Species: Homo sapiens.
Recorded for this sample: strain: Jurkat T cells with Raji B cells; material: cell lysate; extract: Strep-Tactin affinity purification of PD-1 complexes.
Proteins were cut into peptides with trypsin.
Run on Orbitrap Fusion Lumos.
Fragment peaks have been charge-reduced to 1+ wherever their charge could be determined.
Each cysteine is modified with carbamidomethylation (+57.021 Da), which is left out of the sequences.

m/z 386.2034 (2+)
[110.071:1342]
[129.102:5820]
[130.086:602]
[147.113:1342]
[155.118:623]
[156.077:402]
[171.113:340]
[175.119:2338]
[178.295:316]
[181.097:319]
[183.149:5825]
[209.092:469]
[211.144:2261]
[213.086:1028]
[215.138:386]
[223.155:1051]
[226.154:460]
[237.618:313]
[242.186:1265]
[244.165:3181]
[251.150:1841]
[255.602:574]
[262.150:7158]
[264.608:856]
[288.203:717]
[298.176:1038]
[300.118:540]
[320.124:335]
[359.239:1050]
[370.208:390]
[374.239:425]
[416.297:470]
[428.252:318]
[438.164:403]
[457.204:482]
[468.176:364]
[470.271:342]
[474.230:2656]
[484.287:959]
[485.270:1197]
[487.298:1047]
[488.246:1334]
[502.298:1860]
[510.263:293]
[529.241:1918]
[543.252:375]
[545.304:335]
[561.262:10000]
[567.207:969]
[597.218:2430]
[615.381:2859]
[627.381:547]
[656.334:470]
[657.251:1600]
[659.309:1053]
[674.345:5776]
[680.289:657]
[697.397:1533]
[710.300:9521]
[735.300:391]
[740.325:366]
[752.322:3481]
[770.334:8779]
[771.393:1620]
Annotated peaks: 175.119 = y1 +R, 262.150 = y2 +S, 474.230 = y4 +PD, 237.618 = y4^2, 561.262 = y5 +S, 674.345 = y6 +L, 211.144 = b2 +PL, 298.176 = b3 +S, 457.204 = y4-NH3, 543.252 = y5-H2O, 656.334 = y6-H2O, 183.149 = a2, 771.393 = precursor, 300.118 = internal-SPD
Candidate: PLSPDSR, probability 98%
Modified residues: none | Elemental formula: C32H54N10O12 | Mass error: -0.0 ppm | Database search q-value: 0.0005 | Taxon: Homo sapiens | Order not fixed by the main ion series: P4-D5